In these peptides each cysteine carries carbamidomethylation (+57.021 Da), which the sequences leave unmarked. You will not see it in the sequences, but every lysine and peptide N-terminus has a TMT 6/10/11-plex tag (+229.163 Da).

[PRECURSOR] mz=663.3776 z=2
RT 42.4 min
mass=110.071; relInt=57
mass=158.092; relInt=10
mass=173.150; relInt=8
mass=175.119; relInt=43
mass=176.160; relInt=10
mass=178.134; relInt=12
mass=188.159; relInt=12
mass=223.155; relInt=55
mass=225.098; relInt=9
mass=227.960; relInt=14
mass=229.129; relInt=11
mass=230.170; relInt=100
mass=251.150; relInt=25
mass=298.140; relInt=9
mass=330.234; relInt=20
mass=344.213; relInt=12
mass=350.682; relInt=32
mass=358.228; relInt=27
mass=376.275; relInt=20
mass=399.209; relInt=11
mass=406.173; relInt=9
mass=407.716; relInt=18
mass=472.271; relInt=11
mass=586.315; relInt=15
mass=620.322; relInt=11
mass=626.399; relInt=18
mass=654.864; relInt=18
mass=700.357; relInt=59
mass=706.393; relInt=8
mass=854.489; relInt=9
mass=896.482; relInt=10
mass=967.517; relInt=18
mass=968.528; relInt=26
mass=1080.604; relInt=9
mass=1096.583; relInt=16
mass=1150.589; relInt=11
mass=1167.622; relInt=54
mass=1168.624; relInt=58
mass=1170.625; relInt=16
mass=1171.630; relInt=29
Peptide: QNNNPVALAR [secure]
Mods: only the fixed ones | Formula: C53[13C]4H97N18[15N]O17 | Monoisotopic mass: 1324.7414 Da | Intensity explained: 44% | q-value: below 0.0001 | Organism: Drosophila melanogaster | Observed mass: 1324.741 Da | Order taken from the database: P5-V6
Fragment ions: y1-NH3 (158.092), y1 (175.119), y2-NH3 (229.129), intact tag (230.170), a1 (330.234), b1 (358.228), b2 (472.271), b3 (586.315), y6 (626.399), precursor-NH3^2+ (654.864), b4 (700.357), y8 (854.489), b6 (896.482), b7 (967.517), y9 (968.528), b8 (1080.604)

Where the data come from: Sample organism: Drosophila melanogaster. 18-24 h embryos lysed in NP40 buffer; anti-HA magnetic bead IP; methanol/chloroform precipitation, trypsin digestion, TMT10plex labelling, pooled; MudPIT (C18/SCX) nanoLC-MS/MS with data-dependent HCD on Orbitrap. Experimental condition: material: embryos; time: 18-24 h after egg laying; extract: anti-HA immunoprecipitation; mixed conditions: BRWD3-HA IP and Oregon-R control IP, 3 replicates each. Protease: trypsin. Recorded with HCD fragmentation (instrument: Orbitrap Fusion).